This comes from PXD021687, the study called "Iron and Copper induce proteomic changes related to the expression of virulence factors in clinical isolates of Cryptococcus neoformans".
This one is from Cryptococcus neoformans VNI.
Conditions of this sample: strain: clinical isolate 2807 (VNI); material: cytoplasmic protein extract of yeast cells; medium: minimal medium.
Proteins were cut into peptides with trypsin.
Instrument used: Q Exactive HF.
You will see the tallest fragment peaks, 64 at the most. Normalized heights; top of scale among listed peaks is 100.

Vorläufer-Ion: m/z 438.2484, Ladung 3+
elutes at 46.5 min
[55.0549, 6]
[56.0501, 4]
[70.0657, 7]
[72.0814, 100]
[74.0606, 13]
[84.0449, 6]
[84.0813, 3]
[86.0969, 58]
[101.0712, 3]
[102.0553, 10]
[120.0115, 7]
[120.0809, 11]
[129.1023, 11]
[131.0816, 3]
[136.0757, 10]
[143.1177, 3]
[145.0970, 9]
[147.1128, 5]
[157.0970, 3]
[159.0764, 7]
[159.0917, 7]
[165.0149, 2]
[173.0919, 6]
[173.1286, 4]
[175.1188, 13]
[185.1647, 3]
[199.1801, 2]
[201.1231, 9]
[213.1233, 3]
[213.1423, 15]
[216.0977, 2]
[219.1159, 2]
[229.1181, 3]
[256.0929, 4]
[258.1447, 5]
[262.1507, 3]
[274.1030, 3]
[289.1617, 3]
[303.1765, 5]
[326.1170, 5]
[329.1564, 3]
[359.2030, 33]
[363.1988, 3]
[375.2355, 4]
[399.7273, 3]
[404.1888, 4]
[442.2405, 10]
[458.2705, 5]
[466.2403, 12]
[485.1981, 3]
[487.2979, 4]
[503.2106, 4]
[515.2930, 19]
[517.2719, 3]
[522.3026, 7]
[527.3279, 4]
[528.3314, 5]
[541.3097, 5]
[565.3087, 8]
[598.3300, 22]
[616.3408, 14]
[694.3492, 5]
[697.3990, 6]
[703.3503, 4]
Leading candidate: RGDIVGVTGVPSR
ID confidence: near certain, 99%
Modifications: none
Calculated mass: 1311.7259 Da
Explained intensity: 63%
Backbone bonds with an ion: 10 of 12
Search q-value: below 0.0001
Protein: Lysine--tRNA ligase (CNAG_04179, J9VU49)
Taxon: Cryptococcus neoformans
Matched peaks:
- imm. P, 70.0657
- imm. V, 72.0814
- imm. T, 74.0606
- imm. L/I, 86.0969
- int(VG-CO), 129.1023
- int(TG-CO), 131.0816
- int(VG), 157.0970
- int(TG), 159.0764
- int(VT-CO), 173.1286
- y1, 175.1188
- int(VT), 201.1231
- int(DI), 229.1181
- int(GVT), 258.1447
- y2, 262.1507
- b3, 329.1564
- y3, 359.2030
- b8^2+, 399.7273
- b4, 442.2405
- y4, 458.2705
- y5, 515.2930
- b5, 541.3097
- b6, 598.3300
- y6, 616.3408
- b7, 697.3990